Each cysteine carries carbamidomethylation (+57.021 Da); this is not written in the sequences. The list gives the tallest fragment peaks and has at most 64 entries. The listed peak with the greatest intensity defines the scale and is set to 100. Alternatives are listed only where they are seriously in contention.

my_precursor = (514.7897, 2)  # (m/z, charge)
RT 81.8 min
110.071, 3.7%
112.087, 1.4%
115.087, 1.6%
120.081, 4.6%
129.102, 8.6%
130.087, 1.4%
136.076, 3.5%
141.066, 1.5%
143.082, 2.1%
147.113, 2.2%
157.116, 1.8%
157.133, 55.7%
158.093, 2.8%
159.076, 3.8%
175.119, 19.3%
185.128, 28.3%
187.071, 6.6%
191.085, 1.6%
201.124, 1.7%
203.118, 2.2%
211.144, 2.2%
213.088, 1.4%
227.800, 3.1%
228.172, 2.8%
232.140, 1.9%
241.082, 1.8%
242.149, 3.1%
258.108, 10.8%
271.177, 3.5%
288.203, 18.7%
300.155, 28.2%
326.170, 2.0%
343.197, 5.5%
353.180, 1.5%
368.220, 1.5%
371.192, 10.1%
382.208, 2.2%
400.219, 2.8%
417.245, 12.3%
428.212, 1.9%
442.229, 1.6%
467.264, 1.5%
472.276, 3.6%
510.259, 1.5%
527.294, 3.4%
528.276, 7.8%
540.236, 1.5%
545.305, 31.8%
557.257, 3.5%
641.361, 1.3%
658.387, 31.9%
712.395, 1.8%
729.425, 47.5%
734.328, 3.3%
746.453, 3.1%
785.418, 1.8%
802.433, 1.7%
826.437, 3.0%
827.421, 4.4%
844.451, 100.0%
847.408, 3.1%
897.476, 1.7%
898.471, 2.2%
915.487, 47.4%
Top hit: LADALQELR
Match confidence: 99%
Modified residues: none
Elemental formula: C44H77N13O15
Calculated monoisotopic mass: 1027.5662 Da
Mass error: -1.3 ppm
Explained intensity: 86%
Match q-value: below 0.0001
Protein match: Prelamin-A/C (Lmna, P48678)
Location: 241-249
Observed mass: 1027.565 Da
Fragment assignments: y_7 844.451 | a_2 157.133 | y_6 729.425 | y_8 915.487 | y_5 658.387 | y_4 545.305 | b_2 185.128 | b_3 300.155 | y_1 175.119 | y_2 288.203 | y_3 417.245 | int. QE 258.108 | b_4 371.192 | y_4-NH3 528.276 | int. AD 187.071 | a_4 343.197 | y_7-NH3 827.421 | int. AD-CO 159.076 | y_2-NH3 271.177 | y_4-H2O 527.294 | int. LQ 242.149 | y_7-H2O 826.437 | y_3-NH3 400.219 | y_1-NH3 158.093 | int. DALQ 428.212 | y_6-NH3 712.395 | y_8-H2O 897.476 | int. ALQE 442.229 | b_4-H2O 353.180 | Imm-R-NH3 112.087 | y_5-NH3 641.361

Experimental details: The specimen is from Mus musculus. The protein sample was treated with trypsin for digestion. The spectra come from Orbitrap Exploris 480, and fragmentation was by HCD.